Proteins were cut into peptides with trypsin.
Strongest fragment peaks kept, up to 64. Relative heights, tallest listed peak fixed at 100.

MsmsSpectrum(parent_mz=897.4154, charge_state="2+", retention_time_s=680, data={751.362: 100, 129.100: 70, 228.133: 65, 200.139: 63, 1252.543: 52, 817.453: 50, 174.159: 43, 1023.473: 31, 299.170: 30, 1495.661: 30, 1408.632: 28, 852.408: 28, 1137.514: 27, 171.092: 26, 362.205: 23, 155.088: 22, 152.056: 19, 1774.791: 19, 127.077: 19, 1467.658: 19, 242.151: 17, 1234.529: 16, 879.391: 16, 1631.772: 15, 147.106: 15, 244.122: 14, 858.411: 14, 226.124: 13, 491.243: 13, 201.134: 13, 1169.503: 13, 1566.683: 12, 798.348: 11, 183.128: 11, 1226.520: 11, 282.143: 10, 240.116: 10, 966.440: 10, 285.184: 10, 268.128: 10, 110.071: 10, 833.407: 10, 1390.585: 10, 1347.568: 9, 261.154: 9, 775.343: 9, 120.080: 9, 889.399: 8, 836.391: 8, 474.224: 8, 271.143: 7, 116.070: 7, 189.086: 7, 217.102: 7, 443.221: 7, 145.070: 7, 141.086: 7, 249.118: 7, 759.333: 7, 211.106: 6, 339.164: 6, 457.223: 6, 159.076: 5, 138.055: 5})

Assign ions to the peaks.
261.154 -> y2 +NK | 362.205 -> y3 +T | 491.243 -> y4 +E | 751.362 -> y6 +PY | 852.408 -> y7 +T | 966.440 -> y8 +N | 1023.473 -> y9 +G | 1137.514 -> y10 +N | 1252.543 -> y11 +D | 1408.632 -> y13 +GV | 1495.661 -> y14 +S | 1566.683 -> y15 +A | 228.133 -> b2 +NL | 299.170 -> b3 +A | 443.221 -> b5 +SG | 129.100 -> y1-H2O | 474.224 -> y4-NH3 | 1234.529 -> y11-H2O | 775.343 -> y15-NH3++ | 211.106 -> b2-NH3 | 282.143 -> b3-NH3 | 200.139 -> a2 | 159.076 -> int AS

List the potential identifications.
1. NLASGVDNGNTPYETNK [0.99]

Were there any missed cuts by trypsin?
No missed sites.

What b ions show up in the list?
b2, b3 and b5.